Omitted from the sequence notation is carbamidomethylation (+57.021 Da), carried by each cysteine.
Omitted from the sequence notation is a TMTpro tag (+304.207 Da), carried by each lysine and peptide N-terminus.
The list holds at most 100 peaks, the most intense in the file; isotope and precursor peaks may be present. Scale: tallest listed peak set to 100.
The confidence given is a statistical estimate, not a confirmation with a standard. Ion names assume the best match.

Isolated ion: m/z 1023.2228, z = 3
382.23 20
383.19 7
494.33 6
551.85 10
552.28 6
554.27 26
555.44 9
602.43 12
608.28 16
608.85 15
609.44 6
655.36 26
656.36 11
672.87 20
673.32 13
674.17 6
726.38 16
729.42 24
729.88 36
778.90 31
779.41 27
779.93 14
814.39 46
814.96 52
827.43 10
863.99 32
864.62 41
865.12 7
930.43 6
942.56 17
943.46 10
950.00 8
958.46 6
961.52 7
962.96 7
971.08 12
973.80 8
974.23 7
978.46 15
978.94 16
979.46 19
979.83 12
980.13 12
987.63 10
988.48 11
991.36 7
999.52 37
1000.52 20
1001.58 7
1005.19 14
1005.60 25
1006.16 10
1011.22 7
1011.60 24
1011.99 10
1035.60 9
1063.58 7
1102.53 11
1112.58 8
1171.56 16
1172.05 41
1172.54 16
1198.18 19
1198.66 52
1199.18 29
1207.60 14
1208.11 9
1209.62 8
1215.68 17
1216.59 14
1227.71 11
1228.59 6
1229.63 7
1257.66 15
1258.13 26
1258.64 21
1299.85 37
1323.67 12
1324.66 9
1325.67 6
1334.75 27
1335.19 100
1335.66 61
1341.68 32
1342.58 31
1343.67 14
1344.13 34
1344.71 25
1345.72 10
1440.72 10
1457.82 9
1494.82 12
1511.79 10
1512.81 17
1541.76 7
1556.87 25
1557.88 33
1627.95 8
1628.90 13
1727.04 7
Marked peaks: 382.23: y3 +HLL | 554.27: y5 +TA | 655.36: y6 +T | 726.38: y7 +A | 827.43: y8 +T | 942.56: y9 +D | 999.52: y10 +G | 1112.58: y11 +L | 1227.71: y12 +D | 1341.68: y13 +N | 1440.72: y14 +V | 1511.79: y15 +A | 602.43: b3 +ALL | 987.63: b7 | 494.33: b7^2 | 1102.53: b8 +D | 1215.68: b9 +I | 1344.71: b10 +E | 1457.82: b11 +I | 1556.87: b12 +V | 778.90: b12^2 | 1627.95: b13 +A | 814.96: b13^2 | 1727.04: b14 +V | 863.99: b14^2 | 978.46: b16^2 +ND | 1063.58: b18^2 +LG | 1172.05: b20^2 +DT | 1207.60: b21^2 +A | 1258.13: b22^2 +T | 1344.13: b24^2 +TA | 1209.62: y12-18 | 1323.67: y13-18 | 1198.18: b21-18^2 | 1334.75: b24-18^2 | 383.19: y3 13C | 555.44: y5 13C | 656.36: y6 13C | 943.46: y9 13C | 1000.52: y10 13C | 1216.59: b9 13C | 1228.59: y12 13C | 1324.66: y13-18 13C | 1342.58: y13 13C | 1345.72: b10 13C
Proposed sequence: ALLEQGADIEIVAVNDLGDTATTAHLL (very strong)
Intensity explained: 44%
Cleavage: one end was not made by the enzyme

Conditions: Species: Streptomyces formicae. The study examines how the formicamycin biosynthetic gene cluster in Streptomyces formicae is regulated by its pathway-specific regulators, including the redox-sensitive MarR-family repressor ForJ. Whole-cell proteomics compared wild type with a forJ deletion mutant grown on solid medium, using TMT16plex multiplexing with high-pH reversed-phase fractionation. Experimental condition: material: whole-cell biomass; medium: SFM agar; time: 5 days growth. Proteolysis was carried out with trypsin. Instrument = Orbitrap Eclipse; fragmentation = CID. Fragment masses are of low resolution, good to about 0.5 m/z.